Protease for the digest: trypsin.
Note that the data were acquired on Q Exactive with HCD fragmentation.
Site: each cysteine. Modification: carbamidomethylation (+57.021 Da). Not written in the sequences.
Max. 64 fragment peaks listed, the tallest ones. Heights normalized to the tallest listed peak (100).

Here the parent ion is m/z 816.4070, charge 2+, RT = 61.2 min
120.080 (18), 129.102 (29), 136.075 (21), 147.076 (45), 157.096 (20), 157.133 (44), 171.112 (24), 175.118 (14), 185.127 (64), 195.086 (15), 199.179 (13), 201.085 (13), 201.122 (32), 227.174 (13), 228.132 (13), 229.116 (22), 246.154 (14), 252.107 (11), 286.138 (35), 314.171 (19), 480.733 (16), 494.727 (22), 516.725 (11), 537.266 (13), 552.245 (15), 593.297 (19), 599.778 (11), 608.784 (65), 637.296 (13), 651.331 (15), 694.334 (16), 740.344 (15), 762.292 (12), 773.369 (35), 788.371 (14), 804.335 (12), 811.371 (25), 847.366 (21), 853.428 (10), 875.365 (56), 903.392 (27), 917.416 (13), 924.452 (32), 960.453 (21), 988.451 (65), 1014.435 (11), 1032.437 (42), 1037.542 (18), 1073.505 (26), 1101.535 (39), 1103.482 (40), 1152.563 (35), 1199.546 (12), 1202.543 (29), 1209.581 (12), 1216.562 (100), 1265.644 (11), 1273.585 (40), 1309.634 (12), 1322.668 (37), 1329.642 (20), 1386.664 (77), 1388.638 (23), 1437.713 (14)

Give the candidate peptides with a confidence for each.
IAEYM[Oxidation]NHLIDIGVAG
Reliability: 99%

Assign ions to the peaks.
{"y(2) +AG": 147.08, "b(2) +IA": 185.13, "b(3) +E": 314.17, "b(7)": 875.37, "b(8) +L": 988.45, "b(8)^2": 494.73, "b(9) +I": 1101.54, "b(10) +D": 1216.56, "b(10)^2": 608.78, "b(11) +I": 1329.64, "b(12) +G": 1386.66, "y(3)-18": 228.13, "b(7)-64": 811.37, "b(8)-64": 924.45, "b(9)-64": 1037.54, "b(10)-64": 1152.56, "b(10)-18^2": 599.78, "b(11)-64": 1265.64, "b(12)-64": 1322.67, "a(2)": 157.13, "a(8)": 960.45, "DIG internal": 286.14, "imm(Y)": 136.08}

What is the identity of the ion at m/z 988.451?
The signal at m/z 988.451 corresponds to b(8), namely the first 8 residues (IAEYMNHL), charge 1+.